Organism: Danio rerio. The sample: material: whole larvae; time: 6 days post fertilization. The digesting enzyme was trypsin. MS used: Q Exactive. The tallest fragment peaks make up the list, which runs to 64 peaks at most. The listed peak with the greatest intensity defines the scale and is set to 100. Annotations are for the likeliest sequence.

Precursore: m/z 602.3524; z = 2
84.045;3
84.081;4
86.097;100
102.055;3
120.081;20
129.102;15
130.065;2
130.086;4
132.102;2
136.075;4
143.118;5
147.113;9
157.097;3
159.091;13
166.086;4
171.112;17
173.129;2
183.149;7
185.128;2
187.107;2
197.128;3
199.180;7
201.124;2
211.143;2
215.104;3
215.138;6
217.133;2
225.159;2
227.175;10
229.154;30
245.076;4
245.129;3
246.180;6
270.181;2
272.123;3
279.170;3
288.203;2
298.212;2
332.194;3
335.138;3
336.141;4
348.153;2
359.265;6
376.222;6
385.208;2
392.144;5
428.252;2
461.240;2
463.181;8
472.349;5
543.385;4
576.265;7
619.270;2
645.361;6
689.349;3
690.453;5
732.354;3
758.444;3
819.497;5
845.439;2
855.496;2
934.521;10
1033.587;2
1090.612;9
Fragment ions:
- y(1), 147.113
- y(2), 246.180
- y(3), 359.265
- y(4), 472.349
- y(5), 543.385
- y(6), 690.453
- y(7), 819.497
- y(8), 934.521
- y(9), 1033.587
- y(10), 1090.612
- b(2), 171.112
- b(3), 270.181
- b(4), 385.208
- b(7), 732.354
- b(8), 845.439
- y(1)-H2O, 129.102
- y(1)-NH3, 130.086
- y(2)-NH3, 229.154
- a(2), 143.118
- int(GV), 157.097
- int(AL), 185.128
- int(VD-CO), 187.107
- int(LL-CO), 199.180
- int(VD), 215.104
- int(LL), 227.175
- int(DE), 245.076
- int(GVD), 272.123
- int(ALL), 298.212
- int(FAL), 332.194
- int(EFA), 348.153
- int(DEF), 392.144
- int(EFAL), 461.240
- int(DEFA), 463.181
- imm E-H2O, 84.045
- imm K-NH3, 84.081
- imm L/I, 86.097
- imm E, 102.055
- imm F, 120.081
Suggested sequence: IGVDEFALLVK
Probability: 99%
Modifications: none
Calculated mass: 1202.6911 Da
Mass error: -0.7 ppm
Cleavages seen: 10 of 10
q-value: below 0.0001
Precursor neutral mass: 1202.690 Da
Order taken from the database: none